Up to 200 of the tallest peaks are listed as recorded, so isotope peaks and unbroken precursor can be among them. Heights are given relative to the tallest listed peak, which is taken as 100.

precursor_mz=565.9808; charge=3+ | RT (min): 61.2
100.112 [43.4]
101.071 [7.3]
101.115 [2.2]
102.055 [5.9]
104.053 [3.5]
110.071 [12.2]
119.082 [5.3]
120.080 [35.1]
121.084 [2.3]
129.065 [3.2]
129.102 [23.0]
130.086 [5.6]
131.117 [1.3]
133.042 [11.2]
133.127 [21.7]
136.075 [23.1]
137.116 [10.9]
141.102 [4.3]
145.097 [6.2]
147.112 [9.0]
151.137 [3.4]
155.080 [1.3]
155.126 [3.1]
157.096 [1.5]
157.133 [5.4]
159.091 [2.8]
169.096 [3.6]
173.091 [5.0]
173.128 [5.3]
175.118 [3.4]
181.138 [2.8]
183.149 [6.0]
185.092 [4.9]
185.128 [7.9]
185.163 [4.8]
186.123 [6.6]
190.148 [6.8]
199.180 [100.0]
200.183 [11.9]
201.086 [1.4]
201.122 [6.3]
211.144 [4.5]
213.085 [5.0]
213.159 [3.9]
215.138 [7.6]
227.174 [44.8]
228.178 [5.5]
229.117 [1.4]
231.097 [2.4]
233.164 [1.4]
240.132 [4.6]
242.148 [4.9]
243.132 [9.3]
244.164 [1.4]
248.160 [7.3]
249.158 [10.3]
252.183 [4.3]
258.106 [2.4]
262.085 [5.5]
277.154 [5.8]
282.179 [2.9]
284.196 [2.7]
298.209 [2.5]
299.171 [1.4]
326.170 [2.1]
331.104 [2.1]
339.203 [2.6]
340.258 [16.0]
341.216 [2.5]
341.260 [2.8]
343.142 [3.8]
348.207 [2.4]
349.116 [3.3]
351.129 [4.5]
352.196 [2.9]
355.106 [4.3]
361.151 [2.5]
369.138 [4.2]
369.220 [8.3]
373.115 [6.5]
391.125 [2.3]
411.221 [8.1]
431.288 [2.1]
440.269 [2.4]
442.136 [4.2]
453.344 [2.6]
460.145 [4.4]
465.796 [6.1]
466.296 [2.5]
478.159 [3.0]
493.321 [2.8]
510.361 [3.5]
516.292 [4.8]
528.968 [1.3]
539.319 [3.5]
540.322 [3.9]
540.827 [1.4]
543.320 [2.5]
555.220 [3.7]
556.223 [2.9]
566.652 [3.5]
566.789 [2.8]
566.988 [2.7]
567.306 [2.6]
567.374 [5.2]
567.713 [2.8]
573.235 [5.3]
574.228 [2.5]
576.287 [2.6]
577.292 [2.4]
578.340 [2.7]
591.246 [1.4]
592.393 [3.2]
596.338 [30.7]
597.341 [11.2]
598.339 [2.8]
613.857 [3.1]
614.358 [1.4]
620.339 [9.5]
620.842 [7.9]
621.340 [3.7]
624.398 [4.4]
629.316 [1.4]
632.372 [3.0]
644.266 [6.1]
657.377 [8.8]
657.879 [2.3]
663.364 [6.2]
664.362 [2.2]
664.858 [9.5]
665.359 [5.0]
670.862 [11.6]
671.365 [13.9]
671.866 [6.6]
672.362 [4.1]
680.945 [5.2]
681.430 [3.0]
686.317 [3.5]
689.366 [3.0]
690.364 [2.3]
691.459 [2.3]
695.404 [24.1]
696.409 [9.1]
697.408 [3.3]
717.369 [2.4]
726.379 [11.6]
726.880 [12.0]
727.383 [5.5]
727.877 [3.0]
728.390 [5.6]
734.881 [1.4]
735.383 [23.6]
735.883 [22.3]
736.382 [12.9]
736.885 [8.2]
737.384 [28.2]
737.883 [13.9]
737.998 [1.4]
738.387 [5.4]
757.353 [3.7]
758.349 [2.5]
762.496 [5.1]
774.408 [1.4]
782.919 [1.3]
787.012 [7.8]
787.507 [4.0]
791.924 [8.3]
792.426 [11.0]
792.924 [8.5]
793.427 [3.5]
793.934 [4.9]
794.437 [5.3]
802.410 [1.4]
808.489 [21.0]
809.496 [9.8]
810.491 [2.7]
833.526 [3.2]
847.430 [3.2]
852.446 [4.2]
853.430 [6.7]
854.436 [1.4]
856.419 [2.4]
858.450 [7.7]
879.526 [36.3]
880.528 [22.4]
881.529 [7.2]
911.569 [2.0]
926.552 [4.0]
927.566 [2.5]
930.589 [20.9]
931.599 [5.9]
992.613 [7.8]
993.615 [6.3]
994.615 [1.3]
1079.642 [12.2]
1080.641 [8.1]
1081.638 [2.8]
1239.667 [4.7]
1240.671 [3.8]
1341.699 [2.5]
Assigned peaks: 102.055: imm. E, 129.102: y1-H2O, 130.086: y1-NH3, 133.042: imm. C(cam), 136.075: imm. Y, 147.112: y1, 157.096: internal VG, 157.133: internal IA-CO, 173.128: internal SI-CO, 185.128: internal IA, 185.163: internal LV-CO, 186.123: internal GK, 199.180: a2, 200.183: a2 iso1, 201.122: internal SI, 213.085: internal ET-H2O, 213.159: internal LV, 215.138: internal LE-CO, 227.174: b2, 228.178: b2 iso1, 231.097: internal ET, 243.132: internal LE, 248.160: y2, 262.085: internal TC[+57.0215], 284.196: internal ALV, 298.209: internal IAL, 331.104: internal TC[+57.0215]S-H2O, 339.203: y6-H2O++, 341.216: internal ALVG, 343.142: internal C[+57.0215]SI-H2O, 348.207: y6++, 349.116: internal TC[+57.0215]S, 361.151: internal C[+57.0215]SI, 373.115: internal ETC[+57.0215]-H2O, 391.125: internal ETC[+57.0215], 411.221: y3, 440.269: y8++, 478.159: internal ETC[+57.0215]S, 539.319: y4, 540.322: y10++, 540.827: y10++ iso1, 596.338: y5, 597.341: y5 iso1, 598.339: y5 iso2, 620.339: y11++, 620.842: y11++ iso1, 621.340: y11++ iso2, 670.862: y12++, 671.365: y12++ iso1, 671.866: y12++ iso2, 672.362: y12++ iso3, 686.317: b6-H2O, 695.404: y6, 696.409: y6 iso1, 697.408: y6 iso2, 726.379: y13-H2O++, 726.880: y13-H2O++ iso1, 727.383: y13-H2O++ iso2, 735.383: y13++, 735.883: y13++ iso1, 736.382: y13++ iso2, 736.885: y13++ iso3, 782.919: y14-H2O++, 791.924: y14++, 792.426: y14++ iso1, 792.924: y14++ iso2, 793.427: y14++ iso3, 808.489: y7, 809.496: y7 iso1, 879.526: y8, 880.528: y8 iso1, 881.529: y8 iso2, 992.613: y9, 993.615: y9 iso1, 994.615: y9 iso2, 1079.642: y10, 1080.641: y10 iso1, 1081.638: y10 iso2, 1239.667: y11, 1240.671: y11 iso1
Proposed peptide: LLETC[+57.0215]SIALVGKYTK (prob. 0.99)
Precursor mass error: -4.2 ppm; Matched intensity: 56%; Bonds covered: 14 of 14; Observed mass: 1694.921 Da; Order not shown by the fragments: none

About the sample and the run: In terms of species, the sample is from Homo sapiens. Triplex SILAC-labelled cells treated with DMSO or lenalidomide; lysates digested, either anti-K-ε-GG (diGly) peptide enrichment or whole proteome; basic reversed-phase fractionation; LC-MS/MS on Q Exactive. Experimental condition: extract: whole proteome; method: triplex SILAC (light/medium/heavy), basic reversed-phase fractionation, Q Exactive; silac mix: light lenalidomide 1 uM, medium lenalidomide 10 uM, heavy DMSO; fraction: 21. The proteins had been digested by trypsin. The method of fragmentation was HCD.